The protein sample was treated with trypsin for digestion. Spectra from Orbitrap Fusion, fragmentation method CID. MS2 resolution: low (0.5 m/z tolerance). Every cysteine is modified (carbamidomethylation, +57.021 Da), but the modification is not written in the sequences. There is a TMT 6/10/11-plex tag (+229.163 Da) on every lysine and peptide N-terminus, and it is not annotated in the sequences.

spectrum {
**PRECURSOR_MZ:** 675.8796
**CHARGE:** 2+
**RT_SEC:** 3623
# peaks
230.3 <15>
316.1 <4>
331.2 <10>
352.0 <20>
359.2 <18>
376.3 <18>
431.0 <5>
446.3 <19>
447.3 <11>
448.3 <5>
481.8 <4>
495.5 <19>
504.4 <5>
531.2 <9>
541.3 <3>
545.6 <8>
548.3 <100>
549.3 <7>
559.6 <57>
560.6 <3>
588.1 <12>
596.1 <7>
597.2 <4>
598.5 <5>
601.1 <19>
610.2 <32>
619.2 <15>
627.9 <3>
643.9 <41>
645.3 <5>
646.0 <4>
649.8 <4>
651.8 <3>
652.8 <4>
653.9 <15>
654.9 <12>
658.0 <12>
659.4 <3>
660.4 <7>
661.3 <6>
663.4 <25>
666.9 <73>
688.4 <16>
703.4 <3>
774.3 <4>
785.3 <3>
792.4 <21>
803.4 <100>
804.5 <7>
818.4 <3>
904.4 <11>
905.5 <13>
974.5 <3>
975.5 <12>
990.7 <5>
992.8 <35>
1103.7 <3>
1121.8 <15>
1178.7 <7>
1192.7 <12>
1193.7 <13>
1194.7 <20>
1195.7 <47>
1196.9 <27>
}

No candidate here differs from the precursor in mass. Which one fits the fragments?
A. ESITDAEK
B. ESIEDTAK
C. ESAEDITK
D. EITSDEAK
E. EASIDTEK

Answer: B
The number of matched b and y ions is 9 for A, 14 for B, 7 for C, 7 for D and 4 for E.

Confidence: 0.99
Peaks accounted for:
331.2,a1
359.2,b1
376.3,y1
446.3,b2
447.3,y2
448.3,y2 13C
531.2,a3 or y3-17
541.3,b3-18
548.3,y3
549.3,y3 13C
645.3,y4-18
660.4,a4
663.4,y4
666.9,precursor-18^2
688.4,b4
785.3,b5-18
792.4,y5
803.4,b5
804.5,b5 13C
904.4,b6
905.5,y6
974.5,y7-18
975.5,b7
992.8,y7